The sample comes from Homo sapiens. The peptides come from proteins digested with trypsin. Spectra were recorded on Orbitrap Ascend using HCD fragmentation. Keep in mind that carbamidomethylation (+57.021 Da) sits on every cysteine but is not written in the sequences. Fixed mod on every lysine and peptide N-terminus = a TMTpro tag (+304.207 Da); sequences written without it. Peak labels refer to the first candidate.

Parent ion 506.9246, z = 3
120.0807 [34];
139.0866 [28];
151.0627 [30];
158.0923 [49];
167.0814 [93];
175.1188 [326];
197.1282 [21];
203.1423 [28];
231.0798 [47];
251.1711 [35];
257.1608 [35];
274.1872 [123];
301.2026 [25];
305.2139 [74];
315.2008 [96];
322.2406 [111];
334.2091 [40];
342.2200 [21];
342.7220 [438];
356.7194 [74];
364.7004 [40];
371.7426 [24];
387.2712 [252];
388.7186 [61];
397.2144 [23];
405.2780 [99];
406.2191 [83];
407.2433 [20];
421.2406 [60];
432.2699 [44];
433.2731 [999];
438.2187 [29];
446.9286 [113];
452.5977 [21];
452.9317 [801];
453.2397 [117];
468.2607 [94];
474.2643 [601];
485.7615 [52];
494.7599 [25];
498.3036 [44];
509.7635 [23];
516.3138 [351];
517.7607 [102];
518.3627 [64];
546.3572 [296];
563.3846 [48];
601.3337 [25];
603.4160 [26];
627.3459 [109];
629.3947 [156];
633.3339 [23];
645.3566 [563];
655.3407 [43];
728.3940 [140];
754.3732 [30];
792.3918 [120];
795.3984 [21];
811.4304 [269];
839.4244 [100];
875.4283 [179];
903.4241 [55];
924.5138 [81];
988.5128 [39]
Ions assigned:
158.09,y1-NH3
175.12,y1
257.16,y2-NH3
274.19,y2
305.21,tag ion
387.27,y3
405.28,a1
433.27,b1
438.22,y7-H3PO4(2+)
474.26,precursor-H3PO4(3+)
494.76,y8-H3PO4(2+)
498.30,y4-H2O
516.31,y4
518.36,a2
546.36,b2
627.35,y5-H2O
629.39,b3-H3PO4
645.36,y5
728.39,y6-CH4SO
792.39,y6
875.43,y7-H3PO4
988.51,y8-H3PO4
Match: QIT(ph)M(ox)EELVR
Confidence: 99%
Chemical formula: C55[13C]7H109N14[15N]2O23PS; Mass error: +2.3 ppm; Intensity explained: 57%; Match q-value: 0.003; Protein: Plectin (PLEC, Q15149); Location: 4028-4036; Species: Homo sapiens; Neutral mass: 1517.752 Da